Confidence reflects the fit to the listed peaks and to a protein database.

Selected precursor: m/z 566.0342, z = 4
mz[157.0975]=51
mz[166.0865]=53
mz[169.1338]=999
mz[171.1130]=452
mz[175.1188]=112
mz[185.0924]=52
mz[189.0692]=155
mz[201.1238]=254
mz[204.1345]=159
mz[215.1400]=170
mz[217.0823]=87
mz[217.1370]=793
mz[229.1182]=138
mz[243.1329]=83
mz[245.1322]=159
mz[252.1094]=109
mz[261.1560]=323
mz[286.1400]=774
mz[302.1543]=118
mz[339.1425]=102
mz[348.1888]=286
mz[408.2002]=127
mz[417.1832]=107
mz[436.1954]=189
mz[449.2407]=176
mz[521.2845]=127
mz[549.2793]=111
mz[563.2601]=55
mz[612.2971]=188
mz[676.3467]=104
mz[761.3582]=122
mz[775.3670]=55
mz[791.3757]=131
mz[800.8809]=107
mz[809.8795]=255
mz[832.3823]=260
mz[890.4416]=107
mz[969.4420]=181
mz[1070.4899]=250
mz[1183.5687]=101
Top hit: IMGLDLPSGGHLTHGYYTSGGK
Certainty: 99%
Formula: C100H153N27O31S | Calculated mass: 2260.0947 Da | Mass error: +5.8 ppm | Intensity explained: 76% | Bonds covered: 14 of 21 | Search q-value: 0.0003 | Neutral mass: 2260.108 Da | Residues the ladder does not order: I1-M2, L4-L6, S8-H11, G21-K22
Fragment assignments:
204.13 → y2
261.16 → y3
348.19 → y4
449.24 → y5
612.30 → y6
775.37 → y7
832.38 → y8
969.44 → y9
1070.49 → y10
1183.57 → y11
761.36 → y15(2+)
809.88 → y16(2+)
245.13 → b2
302.15 → b3
166.09 → y4-NH3(2+)
800.88 → y16-H2O(2+)
217.14 → a2
157.10 → internal PS-CO
171.11 → internal GL
185.09 → internal PS
189.07 → internal MG
201.12 → internal LD-CO
215.14 → internal LT
229.12 → internal LD
252.11 → internal GGH
286.14 → internal GLD
339.14 → internal SGGH
417.18 → internal MGLD
436.20 → internal PSGGH
549.28 → internal PSGGHL

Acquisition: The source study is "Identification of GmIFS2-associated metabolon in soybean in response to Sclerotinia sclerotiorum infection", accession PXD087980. This one is from Glycine max. Sample conditions: strain: Williams 82; material: stem; genotype: GmIFS2-YFP transgenic; treatment: Sclerotinia sclerotiorum infection; extract: anti-GFP co-immunoprecipitation. Enzyme: trypsin. The measurements were made on Q Exactive.